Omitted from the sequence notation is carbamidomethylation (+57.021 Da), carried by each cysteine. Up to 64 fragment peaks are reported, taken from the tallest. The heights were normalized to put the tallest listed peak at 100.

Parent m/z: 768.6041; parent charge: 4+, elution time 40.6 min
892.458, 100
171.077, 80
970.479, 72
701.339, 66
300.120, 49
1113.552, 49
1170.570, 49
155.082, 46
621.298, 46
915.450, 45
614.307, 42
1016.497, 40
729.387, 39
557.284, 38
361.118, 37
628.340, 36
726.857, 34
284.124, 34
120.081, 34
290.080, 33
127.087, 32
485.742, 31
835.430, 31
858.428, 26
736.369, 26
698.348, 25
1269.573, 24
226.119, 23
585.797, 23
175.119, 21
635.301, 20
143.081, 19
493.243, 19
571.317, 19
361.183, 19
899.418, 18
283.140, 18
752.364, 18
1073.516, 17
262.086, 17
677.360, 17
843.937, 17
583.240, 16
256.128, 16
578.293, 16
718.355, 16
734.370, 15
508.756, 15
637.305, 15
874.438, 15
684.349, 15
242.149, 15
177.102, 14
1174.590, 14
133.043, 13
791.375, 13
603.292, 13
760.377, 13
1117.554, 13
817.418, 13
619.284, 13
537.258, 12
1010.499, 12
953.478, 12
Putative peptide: GPP(ox)GPAGAP(ox)GPQGFQGNPGEP(ox)GEP(ox)GVSGPMGPR
Estimated confidence: 35%
Neutral mass: 3070.387 Da
Matched peaks: y1 175.119; y5 557.284; y6 614.307; y7 701.339; y10 970.479; y10^2 485.742; y13 1269.573; y13^2 635.301; b2 155.082; b6 493.243; b8 621.298; b10 791.375; b12 1016.497; b13 1073.516; b8-18 603.292; a2 127.087; internal GPA 226.119; internal GPQ 283.140; internal PGE 284.124; internal GEP(ox) 300.120; internal PGEP(ox)GE 583.240; imm F 120.081

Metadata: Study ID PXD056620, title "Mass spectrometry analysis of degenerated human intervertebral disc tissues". The material is from Homo sapiens. Sample details: material: intervertebral disc; clinical group: degenerative disc disease. Digestion enzyme: trypsin. Data were collected with HCD fragmentation on Q Exactive HF.